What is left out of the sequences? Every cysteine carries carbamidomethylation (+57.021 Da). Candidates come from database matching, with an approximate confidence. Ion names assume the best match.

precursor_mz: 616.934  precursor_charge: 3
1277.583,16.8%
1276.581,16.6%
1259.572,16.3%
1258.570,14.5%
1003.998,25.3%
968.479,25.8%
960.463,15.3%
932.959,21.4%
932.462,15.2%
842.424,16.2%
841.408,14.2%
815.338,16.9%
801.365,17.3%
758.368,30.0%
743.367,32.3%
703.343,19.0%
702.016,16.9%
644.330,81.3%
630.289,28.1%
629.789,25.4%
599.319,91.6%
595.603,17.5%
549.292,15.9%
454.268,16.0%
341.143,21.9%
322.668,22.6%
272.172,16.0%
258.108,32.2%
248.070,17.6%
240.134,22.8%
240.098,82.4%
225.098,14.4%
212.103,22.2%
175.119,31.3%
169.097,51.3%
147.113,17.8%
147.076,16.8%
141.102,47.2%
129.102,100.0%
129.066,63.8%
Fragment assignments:
* 175.119 = y1
* 644.330 = y4
* 322.668 = y4++
* 758.368 = y5
* 1276.581 = y9
* 801.365 = y12++
* 248.070 = b2
* 815.338 = b7
* 841.408 = y6-CH4SO
* 1258.570 = y9-H2O
* 1259.572 = y9-NH3
* 629.789 = y9-H2O++
* 630.289 = y9-NH3++
* 595.603 = precursor-CH4SO+++
* 1277.583 = y9 isotope
Best match: SCSHTNKEM(ox)NPWWR (prob. 85%); else another sequence or form (prob. 15%)
Modified residues: oxidation on M9 | Formula: C78H113N25O24S2 | Matched intensity: 31% | Protein match: Fucose binding lectin (B5AXH0) | Position in protein: 205-218 | Observed mass: 1847.780 Da | Termini: one end was not made by the enzyme | Order not shown by the fragments: S1-C2, S3-T5, N6-K7, E8-M9, P11-W13

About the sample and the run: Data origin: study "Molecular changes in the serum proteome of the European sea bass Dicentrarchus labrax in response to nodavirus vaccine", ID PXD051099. Species: Dicentrarchus labrax. Conditions of this sample: material: blood serum. Proteolytic enzyme: trypsin. Data were collected on Orbitrap Exploris 480.